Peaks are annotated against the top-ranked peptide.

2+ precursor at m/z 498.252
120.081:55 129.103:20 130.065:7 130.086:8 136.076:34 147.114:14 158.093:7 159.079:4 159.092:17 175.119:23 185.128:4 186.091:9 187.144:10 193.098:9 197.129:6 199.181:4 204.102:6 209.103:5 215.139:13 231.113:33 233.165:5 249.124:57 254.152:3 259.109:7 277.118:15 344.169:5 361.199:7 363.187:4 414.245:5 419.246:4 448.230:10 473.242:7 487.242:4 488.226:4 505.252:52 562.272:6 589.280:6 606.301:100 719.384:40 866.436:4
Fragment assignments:
  175.119 y1
  361.199 y2
  448.230 y3
  505.252 y4
  606.301 y5
  719.384 y6
  277.118 b2
  158.093 y1-NH3
  344.169 y2-NH3
  487.242 y4-H2O
  488.226 y4-NH3
  589.280 y5-NH3
  259.109 b2-H2O
  473.242 b4-H2O
  249.124 a2
  187.144 IT-CO internal
  197.129 IT-H2O internal
  215.139 IT internal
  120.081 Imm-F
  159.092 Imm-W
Proposed sequence: EFITGSWR [confident]
PTMs: none; Chemical formula: C46H66N12O13; Calculated mass: 994.4872 Da; Intensity explained: 71%; Neutral mass: 994.489 Da; Order not shown by the fragments: E1-F2

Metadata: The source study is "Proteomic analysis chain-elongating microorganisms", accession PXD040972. Experimental condition: organism: Clostridium kluyveri-dominated enrichment culture; material: cell pellet; medium: mineral medium. enzyme=trypsin. Acquired on Q Exactive with HCD.